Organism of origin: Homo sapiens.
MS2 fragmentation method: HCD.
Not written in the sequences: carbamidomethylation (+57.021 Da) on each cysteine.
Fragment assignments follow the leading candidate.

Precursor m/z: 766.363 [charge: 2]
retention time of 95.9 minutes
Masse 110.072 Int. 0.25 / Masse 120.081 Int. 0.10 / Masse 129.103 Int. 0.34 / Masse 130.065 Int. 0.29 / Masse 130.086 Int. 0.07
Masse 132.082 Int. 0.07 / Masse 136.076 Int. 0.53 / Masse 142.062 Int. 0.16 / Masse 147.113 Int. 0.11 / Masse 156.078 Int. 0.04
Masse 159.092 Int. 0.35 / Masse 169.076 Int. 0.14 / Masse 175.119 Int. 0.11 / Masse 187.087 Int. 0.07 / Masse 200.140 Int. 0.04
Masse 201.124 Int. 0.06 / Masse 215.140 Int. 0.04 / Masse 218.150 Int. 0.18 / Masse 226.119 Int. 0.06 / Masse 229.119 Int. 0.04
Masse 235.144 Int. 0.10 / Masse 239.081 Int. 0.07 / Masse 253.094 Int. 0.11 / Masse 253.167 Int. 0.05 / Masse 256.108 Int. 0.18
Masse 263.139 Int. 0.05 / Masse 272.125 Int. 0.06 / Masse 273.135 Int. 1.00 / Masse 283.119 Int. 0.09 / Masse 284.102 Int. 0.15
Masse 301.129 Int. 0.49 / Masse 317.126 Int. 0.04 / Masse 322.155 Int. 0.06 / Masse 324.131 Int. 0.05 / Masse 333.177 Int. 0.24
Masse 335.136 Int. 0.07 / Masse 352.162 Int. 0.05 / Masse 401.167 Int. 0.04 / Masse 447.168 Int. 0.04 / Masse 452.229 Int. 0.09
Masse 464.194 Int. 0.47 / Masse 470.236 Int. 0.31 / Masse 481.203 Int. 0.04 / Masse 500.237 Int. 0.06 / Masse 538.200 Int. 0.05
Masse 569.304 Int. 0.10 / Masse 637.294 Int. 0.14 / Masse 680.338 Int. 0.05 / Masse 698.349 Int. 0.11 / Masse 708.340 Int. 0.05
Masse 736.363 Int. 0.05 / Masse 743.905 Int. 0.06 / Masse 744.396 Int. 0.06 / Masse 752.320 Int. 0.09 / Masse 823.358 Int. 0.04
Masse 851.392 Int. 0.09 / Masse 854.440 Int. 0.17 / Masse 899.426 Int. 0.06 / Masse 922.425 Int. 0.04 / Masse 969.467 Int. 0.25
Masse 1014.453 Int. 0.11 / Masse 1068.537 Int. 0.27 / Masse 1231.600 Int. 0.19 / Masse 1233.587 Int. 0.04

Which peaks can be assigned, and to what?
imm H (110.072) | y1-H2O (129.103) | y1-NH3 (130.086) | imm Y (136.076) | y1 (147.113) | imm W (159.092) | y2-H2O (200.140) | y2-NH3 (201.124) | y2 (218.150) | int(VE) (229.119) | int(YV-CO) (235.144) | int(HN[Deamidated]) (253.094) | int(YV) (263.139) | int(VDG) (272.125) | a2 (273.135) | b2-H2O (283.119) | b2-NH3 (284.102) | b2 (301.129) | int(HN[Deamidated]A) (324.131) | y3 (333.177) | int(VHN[Deamidated]) (352.162) | int(DGVE) (401.167) | b3-NH3 (447.168) | y4-H2O (452.229) | b3 (464.194) | y4 (470.236) | int(EVHN[Deamidated]) (481.203) | y5 (569.304) | y6-H2O (680.338) | y6 (698.349) | y8 (854.440) | y9 (969.467) | y10 (1068.537) | y11 (1231.600)

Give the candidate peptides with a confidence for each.
- NWYVDGVEVHN[Deamidated]AK - 99%

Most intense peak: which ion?
The ion at m/z 273.135 is a2, corresponding to the first 2 residues (NW), charge 1+, minus CO.

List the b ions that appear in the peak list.
b2 and b3.

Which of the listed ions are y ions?
y1, y2, y3, y4, y5, y6, y8, y9, y10 and y11.

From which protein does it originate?
Immunoglobulin gamma-1 heavy chain (P0DOX5), residues 278 to 290 (shared; other genes: 3).